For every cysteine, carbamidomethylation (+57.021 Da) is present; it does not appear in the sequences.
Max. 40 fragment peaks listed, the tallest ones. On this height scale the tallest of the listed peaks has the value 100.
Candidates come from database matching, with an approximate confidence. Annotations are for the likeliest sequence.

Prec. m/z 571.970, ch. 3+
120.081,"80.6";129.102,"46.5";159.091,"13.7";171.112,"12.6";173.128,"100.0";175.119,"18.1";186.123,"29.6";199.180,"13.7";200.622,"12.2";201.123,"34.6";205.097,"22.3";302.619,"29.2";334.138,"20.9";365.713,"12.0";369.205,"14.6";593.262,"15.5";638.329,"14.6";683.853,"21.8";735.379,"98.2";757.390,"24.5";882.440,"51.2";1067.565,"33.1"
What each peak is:
y1 +R: 175.119
y5: 638.329
y6 +P: 735.379
y7 +F: 882.440
y9 +GK: 1067.565
y12²⁺ +GEI: 683.853
y13²⁺ +F: 757.390
b2 +SL: 201.123
a2: 173.128
int IG: 171.112
int GK: 186.123
int FG: 205.097
int FGE: 334.138
imm F: 120.081
Assignment: SLFGEIGKFPTFQSR
Estimated probability: 99%
Modifications: none; Monoisotopic mass: 1712.8886 Da; Explained intensity: 78%; Bond coverage: 7 of 14; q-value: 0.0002; From protein: Nucleoporin Nup159/Nup146 N-terminal domain-containing protein (ASPBRDRAFT_111806, A0A1L9V1Y5); Observed mass: 1712.888 Da; Order not fixed by the main ion series: S1-L2, G4-I6, G7-K8, T11-S14

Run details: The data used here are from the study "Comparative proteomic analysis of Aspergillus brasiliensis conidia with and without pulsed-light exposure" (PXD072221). Taxon: Aspergillus brasiliensis CBS 101740. Recorded for this sample: strain: CBS 101740; material: conidia; treatment: untreated control; dose: 0 J/cm2. enzyme=trypsin. The mass spectrometer used for acquisition was Q Exactive HF.